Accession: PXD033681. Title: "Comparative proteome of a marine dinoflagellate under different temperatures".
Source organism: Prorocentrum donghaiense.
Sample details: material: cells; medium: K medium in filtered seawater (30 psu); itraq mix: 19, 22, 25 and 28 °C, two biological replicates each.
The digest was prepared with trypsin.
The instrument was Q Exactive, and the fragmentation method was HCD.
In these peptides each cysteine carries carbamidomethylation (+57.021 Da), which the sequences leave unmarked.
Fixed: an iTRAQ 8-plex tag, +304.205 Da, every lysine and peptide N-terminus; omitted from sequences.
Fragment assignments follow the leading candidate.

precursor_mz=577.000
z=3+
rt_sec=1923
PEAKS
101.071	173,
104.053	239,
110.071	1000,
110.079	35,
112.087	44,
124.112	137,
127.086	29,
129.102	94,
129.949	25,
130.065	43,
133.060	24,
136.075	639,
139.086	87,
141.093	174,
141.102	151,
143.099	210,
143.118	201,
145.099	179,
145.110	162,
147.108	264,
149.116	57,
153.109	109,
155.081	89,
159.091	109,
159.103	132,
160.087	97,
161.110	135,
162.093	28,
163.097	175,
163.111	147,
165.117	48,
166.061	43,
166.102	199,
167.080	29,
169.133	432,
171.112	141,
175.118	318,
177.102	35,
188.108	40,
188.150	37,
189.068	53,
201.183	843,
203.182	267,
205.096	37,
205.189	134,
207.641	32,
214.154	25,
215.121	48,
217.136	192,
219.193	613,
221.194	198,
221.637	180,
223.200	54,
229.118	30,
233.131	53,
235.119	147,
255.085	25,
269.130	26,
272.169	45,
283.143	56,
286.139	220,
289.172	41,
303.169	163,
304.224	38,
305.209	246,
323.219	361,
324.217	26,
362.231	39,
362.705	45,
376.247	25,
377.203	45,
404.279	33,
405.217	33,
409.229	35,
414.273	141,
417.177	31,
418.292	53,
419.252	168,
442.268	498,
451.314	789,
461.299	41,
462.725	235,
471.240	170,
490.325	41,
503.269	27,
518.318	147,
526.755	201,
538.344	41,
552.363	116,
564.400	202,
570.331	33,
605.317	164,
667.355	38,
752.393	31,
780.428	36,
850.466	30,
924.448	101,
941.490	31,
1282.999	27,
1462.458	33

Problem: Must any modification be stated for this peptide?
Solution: No.

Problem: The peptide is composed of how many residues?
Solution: Number of residues: 9.

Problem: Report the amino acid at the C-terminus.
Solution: That is lysine (K).

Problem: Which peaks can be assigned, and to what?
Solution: {"immonium Q": 101.071, "immonium H": 110.071, "immonium Y": 136.075, "b1^2+": 221.637, "b2^2+": 303.169, "tag ion": 305.209, "b4^2+": 405.217, "a1": 414.273, "b1": 442.268, "y1": 451.314, "b5^2+": 462.725, "b6^2+": 526.755, "y2": 564.400, "b3": 752.393, "b5": 924.448}

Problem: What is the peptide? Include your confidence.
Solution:
  HYFGDQLIK	99%

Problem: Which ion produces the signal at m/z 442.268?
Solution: m/z 442.268 corresponds to b1, i.e. the first residue (H), charge 1+.